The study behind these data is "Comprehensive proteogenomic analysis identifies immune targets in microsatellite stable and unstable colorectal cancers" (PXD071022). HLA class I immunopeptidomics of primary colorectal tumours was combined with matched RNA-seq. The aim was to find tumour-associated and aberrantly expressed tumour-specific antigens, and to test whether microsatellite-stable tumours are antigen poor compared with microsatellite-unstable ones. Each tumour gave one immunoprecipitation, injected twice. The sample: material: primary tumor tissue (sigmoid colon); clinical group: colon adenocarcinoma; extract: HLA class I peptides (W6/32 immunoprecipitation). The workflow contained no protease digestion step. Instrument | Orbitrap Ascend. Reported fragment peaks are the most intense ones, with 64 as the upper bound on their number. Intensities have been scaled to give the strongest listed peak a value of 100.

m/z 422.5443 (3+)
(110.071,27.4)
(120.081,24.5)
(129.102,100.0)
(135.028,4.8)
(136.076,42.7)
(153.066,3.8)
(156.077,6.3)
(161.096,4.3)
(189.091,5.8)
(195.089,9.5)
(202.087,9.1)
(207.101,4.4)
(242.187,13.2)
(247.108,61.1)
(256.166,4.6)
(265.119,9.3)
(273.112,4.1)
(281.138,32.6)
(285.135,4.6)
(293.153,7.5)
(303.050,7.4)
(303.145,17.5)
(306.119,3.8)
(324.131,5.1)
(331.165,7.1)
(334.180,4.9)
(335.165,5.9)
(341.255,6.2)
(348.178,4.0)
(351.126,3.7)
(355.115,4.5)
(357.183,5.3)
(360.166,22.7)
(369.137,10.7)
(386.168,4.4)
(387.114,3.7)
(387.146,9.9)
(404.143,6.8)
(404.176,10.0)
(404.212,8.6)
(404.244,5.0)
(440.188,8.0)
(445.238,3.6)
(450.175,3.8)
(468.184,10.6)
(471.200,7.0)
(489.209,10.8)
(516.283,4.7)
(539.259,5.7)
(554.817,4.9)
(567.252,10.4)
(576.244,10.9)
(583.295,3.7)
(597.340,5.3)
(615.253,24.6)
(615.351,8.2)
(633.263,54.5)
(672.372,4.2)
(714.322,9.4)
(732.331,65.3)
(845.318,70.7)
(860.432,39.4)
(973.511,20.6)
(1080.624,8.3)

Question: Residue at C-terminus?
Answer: F, phenylalanine.

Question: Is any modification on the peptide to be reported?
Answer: No modifications to list.

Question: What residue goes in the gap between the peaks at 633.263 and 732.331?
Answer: Gap 99.068: valine (V), residue mass 99.068.

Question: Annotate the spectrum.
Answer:
732.33 → y(7)
633.26 → y(6)
136.08 → imm(Y)
860.43 → y(8)
110.07 → imm(H)
615.25 → y(6)-H2O
120.08 → imm(F)
360.17 → y(3)
973.51 → y(9)
303.15 → y(2)
242.19 → int(LK)
576.24 → y(5)
489.21 → y(4)
195.09 → int(GH)
714.32 → y(7)-H2O
265.12 → a(2)
615.35 → b(5)-H2O
471.20 → y(4)-H2O
341.26 → int(LKV)
324.13 → int(EGH)
516.28 → b(4)-H2O
285.14 → y(2)-H2O
672.37 → b(6)-H2O
306.12 → int(EGH-H2O)

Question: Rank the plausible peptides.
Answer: EYLKVGSEGHF - 99%